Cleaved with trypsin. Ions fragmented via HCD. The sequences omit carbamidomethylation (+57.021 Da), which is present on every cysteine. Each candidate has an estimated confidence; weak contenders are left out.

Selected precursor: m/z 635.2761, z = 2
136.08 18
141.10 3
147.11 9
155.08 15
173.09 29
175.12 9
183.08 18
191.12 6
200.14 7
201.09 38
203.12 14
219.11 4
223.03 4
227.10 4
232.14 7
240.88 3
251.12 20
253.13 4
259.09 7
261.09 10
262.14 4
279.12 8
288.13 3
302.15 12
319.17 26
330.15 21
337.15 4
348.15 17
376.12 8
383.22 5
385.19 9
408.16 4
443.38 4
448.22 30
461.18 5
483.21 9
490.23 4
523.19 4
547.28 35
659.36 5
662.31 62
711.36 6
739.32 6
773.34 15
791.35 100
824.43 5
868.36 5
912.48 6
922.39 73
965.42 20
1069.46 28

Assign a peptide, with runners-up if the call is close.
EAFMEDVESGR - 99%

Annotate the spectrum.
175.12 [y1] | 232.14 [y2] | 319.17 [y3] | 448.22 [y4] | 547.28 [y5] | 662.31 [y6] | 791.35 [y7] | 922.39 [y8] | 1069.46 [y9] | 201.09 [b2] | 348.15 [b3] | 302.15 [y3-NH3] | 773.34 [y7-H2O] | 183.08 [b2-H2O] | 330.15 [b3-H2O] | 461.18 [b4-H2O] | 173.09 [a2] | 191.12 [int(AF-CO)] | 219.11 [int(AF)] | 251.12 [int(FM-CO)] | 261.09 [int(ME)] | 279.12 [int(FM)] | 376.12 [int(MED)] | 408.16 [int(FME)] | 523.19 [int(FMED)]

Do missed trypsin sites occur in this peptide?
Count: 0.